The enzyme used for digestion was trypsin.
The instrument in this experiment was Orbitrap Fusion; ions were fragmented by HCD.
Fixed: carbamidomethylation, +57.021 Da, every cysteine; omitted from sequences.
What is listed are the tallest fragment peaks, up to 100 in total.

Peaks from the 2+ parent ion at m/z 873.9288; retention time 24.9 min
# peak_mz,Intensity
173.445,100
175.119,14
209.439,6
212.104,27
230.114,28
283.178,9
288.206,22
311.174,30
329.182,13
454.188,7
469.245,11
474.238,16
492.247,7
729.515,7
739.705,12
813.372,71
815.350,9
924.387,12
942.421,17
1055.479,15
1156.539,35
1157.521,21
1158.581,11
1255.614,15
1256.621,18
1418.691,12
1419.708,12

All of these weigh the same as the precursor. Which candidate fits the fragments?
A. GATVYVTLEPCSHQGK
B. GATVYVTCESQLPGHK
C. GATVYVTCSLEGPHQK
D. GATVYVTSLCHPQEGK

A, i.e. GATVYVTLEPCSHQGK. b and y ions matched to peaks: 10 for A, 7 for B, 7 for C and 7 for D.

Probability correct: 99%
Peak identities:
212.104	b3-H2O
230.114	b3
311.174	b4-H2O
329.182	b4
469.245	y4
474.238	b5-H2O
492.247	b5
813.372	y7
924.387	y8-H2O
942.421	y8
1055.479	y9
1156.539	y10
1255.614	y11
1256.621	y11 isotope
1418.691	y12